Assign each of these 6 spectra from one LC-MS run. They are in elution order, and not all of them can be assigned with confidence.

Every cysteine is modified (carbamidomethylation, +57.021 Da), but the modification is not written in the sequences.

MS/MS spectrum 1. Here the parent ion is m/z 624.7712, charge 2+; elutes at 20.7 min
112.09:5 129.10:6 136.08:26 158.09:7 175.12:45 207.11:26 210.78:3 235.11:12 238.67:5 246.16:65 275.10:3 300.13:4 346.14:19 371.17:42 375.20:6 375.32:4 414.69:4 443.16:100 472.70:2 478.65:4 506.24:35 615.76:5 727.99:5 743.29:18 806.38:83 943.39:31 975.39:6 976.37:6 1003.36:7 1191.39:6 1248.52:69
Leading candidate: AYADGKDMEAR with a sodium ion in place of a proton (+21.982 Da) (unlocalised)
Estimated probability: 90%
Peak assignments: 112.09 -> imm. R-NH3, 136.08 -> imm. Y, 158.09 -> y_1-NH3, 175.12 -> y_1, 207.11 -> a_2, 235.11 -> b_2, 246.16 -> y_2, 375.20 -> y_3, 443.16 -> b_4, 506.24 -> y_4, 615.76 -> precursor-H2O 2+, 743.29 -> b_7, 806.38 -> y_7, 943.39 -> y_8, 975.39 -> a_9, 1003.36 -> b_9

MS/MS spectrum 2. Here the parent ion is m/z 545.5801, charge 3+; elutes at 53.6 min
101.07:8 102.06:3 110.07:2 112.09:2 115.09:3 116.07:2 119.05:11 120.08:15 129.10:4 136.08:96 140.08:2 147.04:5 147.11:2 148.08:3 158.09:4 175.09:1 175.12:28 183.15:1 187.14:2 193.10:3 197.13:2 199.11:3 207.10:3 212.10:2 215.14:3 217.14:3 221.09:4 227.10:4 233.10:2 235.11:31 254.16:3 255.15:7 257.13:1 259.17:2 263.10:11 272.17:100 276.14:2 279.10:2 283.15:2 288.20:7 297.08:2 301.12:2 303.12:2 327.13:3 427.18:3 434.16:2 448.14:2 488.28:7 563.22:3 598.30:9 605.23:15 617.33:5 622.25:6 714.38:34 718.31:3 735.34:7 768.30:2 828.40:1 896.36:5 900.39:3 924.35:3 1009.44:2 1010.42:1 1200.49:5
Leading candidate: YGQDYFQIPNDPR with a sodium ion in place of a proton (+21.982 Da); the site is not settled
Estimated probability: 40%
Peak assignments: 101.07 -> imm. Q, 112.09 -> imm. R-NH3, 120.08 -> imm. F, 136.08 -> imm. Y, 158.09 -> y_1-NH3, 175.12 -> y_1, 193.10 -> a_2, 212.10 -> int(PN), 221.09 -> b_2, 254.16 -> y_2-H2O, 255.15 -> y_2-NH3, 272.17 -> y_2, 276.14 -> int(FQ), 327.13 -> int(PND), 598.30 -> y_5, 896.36 -> a_7, 924.35 -> b_7

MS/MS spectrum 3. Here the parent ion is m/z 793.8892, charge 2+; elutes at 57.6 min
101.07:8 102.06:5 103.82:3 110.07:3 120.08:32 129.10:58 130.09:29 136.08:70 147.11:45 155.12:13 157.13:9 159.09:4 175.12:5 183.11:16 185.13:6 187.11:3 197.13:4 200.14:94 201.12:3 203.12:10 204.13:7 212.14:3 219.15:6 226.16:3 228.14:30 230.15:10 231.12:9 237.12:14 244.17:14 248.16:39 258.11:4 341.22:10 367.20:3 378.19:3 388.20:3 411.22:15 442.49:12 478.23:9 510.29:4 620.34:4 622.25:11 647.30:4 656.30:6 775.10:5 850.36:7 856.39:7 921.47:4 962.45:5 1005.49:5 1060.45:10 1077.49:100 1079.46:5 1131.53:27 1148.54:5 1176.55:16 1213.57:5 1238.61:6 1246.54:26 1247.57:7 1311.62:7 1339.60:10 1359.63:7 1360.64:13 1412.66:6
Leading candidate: NLLDGLQGEDVYTK and a sodium ion in place of a proton (+21.982 Da), position not fixed by the fragments
Estimated probability: 90%
Peak assignments: 101.07 -> imm. Q, 102.06 -> imm. E, 129.10 -> y_1-H2O, 130.09 -> y_1-NH3, 136.08 -> imm. Y, 147.11 -> y_1, 200.14 -> a_2, 228.14 -> b_2, 230.15 -> y_2-H2O, 248.16 -> y_2, 341.22 -> b_3, 411.22 -> y_3, 510.29 -> y_4, 647.30 -> y_5, 1060.45 -> b_10-NH3, 1077.49 -> b_10, 1131.53 -> y_10, 1176.55 -> b_11, 1246.54 -> y_11, 1311.62 -> a_12, 1339.60 -> b_12, 1359.63 -> y_12

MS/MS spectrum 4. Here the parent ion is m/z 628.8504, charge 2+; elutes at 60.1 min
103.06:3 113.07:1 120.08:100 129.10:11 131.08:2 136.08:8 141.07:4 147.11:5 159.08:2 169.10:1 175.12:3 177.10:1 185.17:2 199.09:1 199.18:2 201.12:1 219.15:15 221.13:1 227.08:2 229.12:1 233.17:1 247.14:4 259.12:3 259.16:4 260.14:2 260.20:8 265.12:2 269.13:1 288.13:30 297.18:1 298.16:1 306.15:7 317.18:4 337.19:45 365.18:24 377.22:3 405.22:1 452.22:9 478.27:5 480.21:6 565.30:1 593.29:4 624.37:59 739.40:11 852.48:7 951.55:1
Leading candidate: GTFVIDPN[Ammonia-loss]GIIK
Estimated probability: 70%
Peak assignments: 120.08 -> imm. F, 129.10 -> y_1-H2O, 131.08 -> a_2, 141.07 -> b_2-H2O, 147.11 -> y_1, 159.08 -> b_2, 201.12 -> int(ID-CO), 219.15 -> int(FV-CO), 229.12 -> int(ID), 247.14 -> int(FV), 260.20 -> y_2, 288.13 -> b_3-H2O, 306.15 -> b_3, 365.18 -> int(PN[Ammonia-loss]GI), 377.22 -> a_4, 405.22 -> b_4, 478.27 -> int(PN[Ammonia-loss]GII), 624.37 -> y_6, 739.40 -> y_7, 852.48 -> y_8, 951.55 -> y_9

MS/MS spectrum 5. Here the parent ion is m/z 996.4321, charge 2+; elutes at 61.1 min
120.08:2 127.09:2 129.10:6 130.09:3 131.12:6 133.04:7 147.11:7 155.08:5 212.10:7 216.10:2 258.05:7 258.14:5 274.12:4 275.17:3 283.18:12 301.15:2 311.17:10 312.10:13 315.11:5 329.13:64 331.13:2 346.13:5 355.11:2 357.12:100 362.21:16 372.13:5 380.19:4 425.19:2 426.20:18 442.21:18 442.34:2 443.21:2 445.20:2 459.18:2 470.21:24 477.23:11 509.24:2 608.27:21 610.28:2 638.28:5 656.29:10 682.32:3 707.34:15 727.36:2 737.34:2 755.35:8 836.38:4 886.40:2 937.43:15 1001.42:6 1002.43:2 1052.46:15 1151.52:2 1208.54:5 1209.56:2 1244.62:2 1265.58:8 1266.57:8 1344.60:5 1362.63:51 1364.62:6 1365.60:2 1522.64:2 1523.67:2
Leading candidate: CN[Ammonia-loss]VICPGGVDTEVMDSQK
Estimated probability: 75%
Peak assignments: 127.09 -> int(PG-CO), 129.10 -> y_1-H2O, 130.09 -> y_1-NH3, 133.04 -> a_1, 147.11 -> y_1, 155.08 -> int(PG), 212.10 -> int(PGG), 216.10 -> int(SQ), 258.05 -> b_2, 258.14 -> y_2-NH3, 274.12 -> int(IC), 275.17 -> y_2, 311.17 -> int(PGGV), 315.11 -> int(CPG), 329.13 -> a_3, 331.13 -> int(DSQ), 346.13 -> int(DTE), 357.12 -> b_3, 362.21 -> y_3, 372.13 -> int(CPGG), 426.20 -> int(PGGVD), 442.21 -> a_4, 445.20 -> int(VDTE), 470.21 -> b_4, 477.23 -> y_4, 608.27 -> y_5, 707.34 -> y_6, 836.38 -> y_7, 937.43 -> y_8, 1052.46 -> y_9, 1151.52 -> y_10, 1208.54 -> y_11, 1265.58 -> y_12, 1266.57 -> y_12 isotope, 1344.60 -> y_13-H2O, 1362.63 -> y_13, 1522.64 -> y_14

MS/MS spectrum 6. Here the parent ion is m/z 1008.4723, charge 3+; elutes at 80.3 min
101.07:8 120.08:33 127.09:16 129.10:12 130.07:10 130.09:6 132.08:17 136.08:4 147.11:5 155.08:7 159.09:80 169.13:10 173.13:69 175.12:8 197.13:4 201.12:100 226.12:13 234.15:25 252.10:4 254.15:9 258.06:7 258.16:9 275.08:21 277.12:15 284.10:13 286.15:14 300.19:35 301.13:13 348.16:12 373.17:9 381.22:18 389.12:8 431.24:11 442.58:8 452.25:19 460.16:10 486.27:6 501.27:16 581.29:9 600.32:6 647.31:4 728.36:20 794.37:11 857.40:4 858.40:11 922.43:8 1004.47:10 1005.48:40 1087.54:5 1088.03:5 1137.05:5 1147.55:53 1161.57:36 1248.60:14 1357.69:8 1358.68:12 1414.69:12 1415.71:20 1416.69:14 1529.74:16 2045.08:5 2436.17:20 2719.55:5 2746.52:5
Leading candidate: NCNAQYVFQSLDSLLTPQQFSEAANR with a sodium ion in place of a proton (+21.982 Da); the site is not settled
Estimated probability: 90%
Peak assignments: 101.07 -> imm. Q, 120.08 -> imm. F, 136.08 -> imm. Y, 175.12 -> y_1, 258.06 -> b_2-NH3, 275.08 -> b_2, 389.12 -> b_3, 431.24 -> y_4, 460.16 -> b_4, 647.31 -> y_6, 794.37 -> y_7, 922.43 -> y_8, 1005.48 -> y_18-NH3 2+, 1087.54 -> y_19 2+, 1137.05 -> y_20 2+, 1147.55 -> y_10, 1248.60 -> y_11, 2436.17 -> y_21

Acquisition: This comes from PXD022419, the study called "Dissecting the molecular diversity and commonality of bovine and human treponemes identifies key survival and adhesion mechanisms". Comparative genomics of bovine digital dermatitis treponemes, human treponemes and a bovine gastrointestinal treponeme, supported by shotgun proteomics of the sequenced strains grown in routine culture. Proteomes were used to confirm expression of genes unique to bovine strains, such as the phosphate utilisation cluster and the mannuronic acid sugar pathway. Sample conditions: material: cell pellet. Proteins were subjected to digestion with trypsin. These spectra were measured on Q Exactive.